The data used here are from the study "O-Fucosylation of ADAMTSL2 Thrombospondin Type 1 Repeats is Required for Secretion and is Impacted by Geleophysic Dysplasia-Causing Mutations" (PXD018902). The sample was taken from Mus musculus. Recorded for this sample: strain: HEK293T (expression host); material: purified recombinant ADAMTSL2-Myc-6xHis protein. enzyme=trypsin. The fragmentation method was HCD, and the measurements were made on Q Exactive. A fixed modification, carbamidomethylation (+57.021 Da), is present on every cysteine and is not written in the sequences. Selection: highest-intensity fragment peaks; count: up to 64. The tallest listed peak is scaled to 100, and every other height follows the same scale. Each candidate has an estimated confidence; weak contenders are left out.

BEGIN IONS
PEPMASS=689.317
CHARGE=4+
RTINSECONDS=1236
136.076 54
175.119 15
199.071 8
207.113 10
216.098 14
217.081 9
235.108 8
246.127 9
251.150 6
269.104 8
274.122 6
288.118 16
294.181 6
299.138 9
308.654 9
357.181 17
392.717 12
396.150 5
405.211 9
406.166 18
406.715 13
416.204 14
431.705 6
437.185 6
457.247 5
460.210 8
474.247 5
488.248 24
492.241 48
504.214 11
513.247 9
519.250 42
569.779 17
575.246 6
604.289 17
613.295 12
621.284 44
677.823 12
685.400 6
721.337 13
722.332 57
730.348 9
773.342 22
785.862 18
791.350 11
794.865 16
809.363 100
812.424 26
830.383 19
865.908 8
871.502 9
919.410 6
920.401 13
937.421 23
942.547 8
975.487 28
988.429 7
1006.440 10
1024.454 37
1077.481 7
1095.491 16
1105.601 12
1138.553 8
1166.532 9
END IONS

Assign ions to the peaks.
  175.119 y1 +R
  405.211 y3 +TE
  492.241 y4 +S
  621.284 y5 +E
  722.332 y6 +T
  809.363 y7 +S
  937.421 y8 +Q
  1024.454 y9 +S
  1095.491 y10 +A
  1166.532 y11 +A
  269.104 b2 +MH
  406.166 b3 +H
  519.250 b4 +L
  308.654 b5 2+ +P
  357.181 b6 2+ +P
  812.424 b7 +V
  406.715 b7 2+
  975.487 b8 +Y
  488.248 b8 2+
  1138.553 b9 +Y
  569.779 b9 2+
  613.295 b10 2+ +S
  730.348 b12 2+ +FS
  794.865 b13 2+ +E
  830.383 b14 2+ +A
  865.908 b15 2+ +A
  791.350 y7-H2O
  919.410 y8-H2O
  920.401 y8-NH3
  460.210 y8-H2O 2+
  1006.440 y9-H2O
  504.214 y9-NH3 2+
  1077.481 y10-H2O
  604.289 b10-H2O 2+
  677.823 b11-H2O 2+
  721.337 b12-H2O 2+
  785.862 b13-H2O 2+
  199.071 int SE-H2O
  207.113 int SF-CO
  216.098 int SQ
  217.081 int SE
  235.108 int SF
  251.150 int HL
  288.118 int SEA
  294.181 int PPV
  457.247 int PPVY
  136.076 immonium Y

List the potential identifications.
MHHLPPVYYSFSEAASQSTESTER
P(correct): 99%

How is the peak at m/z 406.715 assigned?
The m/z 406.715 peak is b7 2+, meaning the first 7 residues (MHHLPPV), charge 2+.

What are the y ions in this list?
y1, y3, y4, y5, y6, y7, y8, y9, y10 and y11.

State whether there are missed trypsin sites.
Zero missed sites.